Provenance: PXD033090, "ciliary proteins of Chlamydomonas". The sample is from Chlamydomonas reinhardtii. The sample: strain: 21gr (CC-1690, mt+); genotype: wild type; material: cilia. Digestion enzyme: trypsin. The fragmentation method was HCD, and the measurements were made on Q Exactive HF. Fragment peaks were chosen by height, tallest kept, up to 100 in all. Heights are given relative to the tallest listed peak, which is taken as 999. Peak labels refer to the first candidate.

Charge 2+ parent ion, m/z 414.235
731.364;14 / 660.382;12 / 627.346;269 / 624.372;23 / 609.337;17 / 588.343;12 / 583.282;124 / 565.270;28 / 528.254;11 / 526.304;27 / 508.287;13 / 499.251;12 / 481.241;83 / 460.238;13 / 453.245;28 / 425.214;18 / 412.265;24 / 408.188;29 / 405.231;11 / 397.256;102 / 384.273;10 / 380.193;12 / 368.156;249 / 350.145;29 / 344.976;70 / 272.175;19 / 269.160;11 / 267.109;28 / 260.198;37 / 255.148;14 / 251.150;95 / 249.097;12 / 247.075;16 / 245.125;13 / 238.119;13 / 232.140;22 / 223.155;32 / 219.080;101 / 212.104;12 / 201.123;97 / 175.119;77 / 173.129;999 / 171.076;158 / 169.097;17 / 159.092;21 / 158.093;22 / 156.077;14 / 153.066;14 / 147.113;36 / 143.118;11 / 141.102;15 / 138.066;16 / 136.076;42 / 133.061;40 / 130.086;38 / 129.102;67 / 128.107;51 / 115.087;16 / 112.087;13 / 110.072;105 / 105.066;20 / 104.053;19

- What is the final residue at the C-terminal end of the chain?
  Residue: lysine (K).

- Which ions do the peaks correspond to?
  147.11 y1 | 260.20 y2 | 397.26 y3 | 526.30 y4 | 627.35 y5 | 201.12 b2 | 129.10 y1-H2O | 130.09 y1-NH3 | 508.29 y4-H2O | 609.34 y5-H2O | 173.13 a2 | 405.23 p-H2O²⁺ | 223.16 HL-CO internal | 249.10 EH-H2O internal | 251.15 HL internal | 267.11 EH internal | 350.15 TEH-H2O internal | 368.16 TEH internal | 380.19 EHL internal | 481.24 ITEH internal | 110.07 imm(H)

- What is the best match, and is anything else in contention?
  SITEHLK
Match confidence: very strong
Competing matches: n/a

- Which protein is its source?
  Dynein gamma chain, flagellar outer arm (ODA2, Q39575), residues 248 to 254; number of other genes with the same peptide: 1.